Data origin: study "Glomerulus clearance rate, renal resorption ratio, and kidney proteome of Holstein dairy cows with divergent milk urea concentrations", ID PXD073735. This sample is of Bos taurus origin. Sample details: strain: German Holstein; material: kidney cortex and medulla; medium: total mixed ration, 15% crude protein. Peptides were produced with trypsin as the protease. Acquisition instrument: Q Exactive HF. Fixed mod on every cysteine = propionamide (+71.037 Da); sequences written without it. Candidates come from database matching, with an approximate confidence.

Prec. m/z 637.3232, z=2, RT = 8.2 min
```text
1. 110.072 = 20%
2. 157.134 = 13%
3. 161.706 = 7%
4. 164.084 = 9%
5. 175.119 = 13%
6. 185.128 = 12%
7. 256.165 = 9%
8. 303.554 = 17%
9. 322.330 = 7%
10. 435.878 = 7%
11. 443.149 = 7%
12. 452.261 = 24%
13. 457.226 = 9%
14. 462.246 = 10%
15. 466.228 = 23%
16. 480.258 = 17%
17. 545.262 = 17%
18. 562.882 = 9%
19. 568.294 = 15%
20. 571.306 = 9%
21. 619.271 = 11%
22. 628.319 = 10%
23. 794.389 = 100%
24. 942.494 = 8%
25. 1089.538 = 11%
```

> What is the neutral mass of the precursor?
The calculation (m/z − 1.00728) × 2 returns 1272.632 Da.

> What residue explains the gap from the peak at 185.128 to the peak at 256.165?
Observed 71.037, residue mass 71.037, matched to alanine (A).

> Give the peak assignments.
y1	175.119
y4	568.294
y6	794.389
y7(2+)	466.228
y9(2+)	545.262
b2	185.128
b3	256.165
b5	480.258
y7-H2O(2+)	457.226
b5-H2O	462.246
a2	157.134
a5	452.261
precursor-H2O(2+)	628.319
Imm-H	110.072

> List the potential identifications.
ALASHPEHQQR
Match probability: 99%

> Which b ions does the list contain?
b2, b3 and b5.